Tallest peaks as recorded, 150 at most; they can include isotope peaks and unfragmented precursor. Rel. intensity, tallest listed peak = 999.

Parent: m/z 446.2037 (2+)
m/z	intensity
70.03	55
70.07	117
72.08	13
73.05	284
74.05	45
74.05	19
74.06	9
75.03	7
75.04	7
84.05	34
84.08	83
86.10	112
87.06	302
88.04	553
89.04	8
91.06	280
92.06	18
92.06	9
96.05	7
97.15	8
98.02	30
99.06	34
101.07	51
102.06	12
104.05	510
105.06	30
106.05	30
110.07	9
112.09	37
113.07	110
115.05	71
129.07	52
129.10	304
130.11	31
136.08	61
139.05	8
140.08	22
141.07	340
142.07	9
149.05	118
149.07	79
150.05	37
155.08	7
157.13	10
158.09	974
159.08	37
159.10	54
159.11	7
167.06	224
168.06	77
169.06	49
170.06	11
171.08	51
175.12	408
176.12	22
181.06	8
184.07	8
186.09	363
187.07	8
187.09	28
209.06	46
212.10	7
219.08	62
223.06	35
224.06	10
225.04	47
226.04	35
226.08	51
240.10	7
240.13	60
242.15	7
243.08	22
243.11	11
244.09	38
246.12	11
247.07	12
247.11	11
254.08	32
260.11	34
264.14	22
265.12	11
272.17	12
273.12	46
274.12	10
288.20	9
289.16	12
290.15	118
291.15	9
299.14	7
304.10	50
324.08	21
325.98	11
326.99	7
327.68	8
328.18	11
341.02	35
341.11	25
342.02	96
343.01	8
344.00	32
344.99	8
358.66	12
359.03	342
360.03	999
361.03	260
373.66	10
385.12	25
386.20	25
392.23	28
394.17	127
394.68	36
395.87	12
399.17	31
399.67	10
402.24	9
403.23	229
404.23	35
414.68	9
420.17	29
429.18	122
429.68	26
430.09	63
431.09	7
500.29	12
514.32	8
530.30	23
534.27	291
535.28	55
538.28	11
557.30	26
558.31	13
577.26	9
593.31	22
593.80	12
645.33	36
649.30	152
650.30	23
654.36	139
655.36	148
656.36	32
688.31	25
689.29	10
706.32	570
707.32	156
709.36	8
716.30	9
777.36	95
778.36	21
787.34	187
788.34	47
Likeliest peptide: NAGDMIDR (almost certain, 99%)
PTMs: none
Monoisotopic mass: 890.3916 Da
Share of listed intensity explained: 46%
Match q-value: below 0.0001
Taxon: Paracoccus denitrificans
Neutral mass: 890.393 Da
Annotation: Imm-L/I at 86.10, a1 at 87.06, Imm-D at 88.04, Imm-D iso1 at 89.04, Imm-M at 104.05, Imm-M iso1 at 105.06, Imm-R-NH3 at 112.09, a2 at 158.09, a2 iso1 at 159.10, b2-NH3 at 169.06, y1 at 175.12, y1 iso1 at 176.12, b2 at 186.09, b2 iso1 at 187.09, b3-NH3 at 226.08, b3 at 243.11, internal AGD at 244.09, y2-NH3 at 273.12, y2 at 290.15, y2 iso1 at 291.15, internal GDM at 304.10, b4-NH3 at 341.11, y3-NH3 at 386.20, y3 at 403.23, y3 iso1 at 404.23, y4 at 534.27, y4 iso1 at 535.28, y5 at 649.30, y5 iso1 at 650.30, y6-H2O at 688.31, y6-NH3 at 689.29, y6 at 706.32, y6 iso1 at 707.32, y7 at 777.36, y7 iso1 at 778.36

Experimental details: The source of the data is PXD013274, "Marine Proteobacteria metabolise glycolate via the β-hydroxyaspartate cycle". Sample origin: Paracoccus denitrificans PD1222. Sample details: strain: PD1222; material: cells; time: mid-exponential phase; extract: SDS lysate, tryptic peptides (SP3). The peptides result from digestion with trypsin. Analysis was carried out on Q Exactive.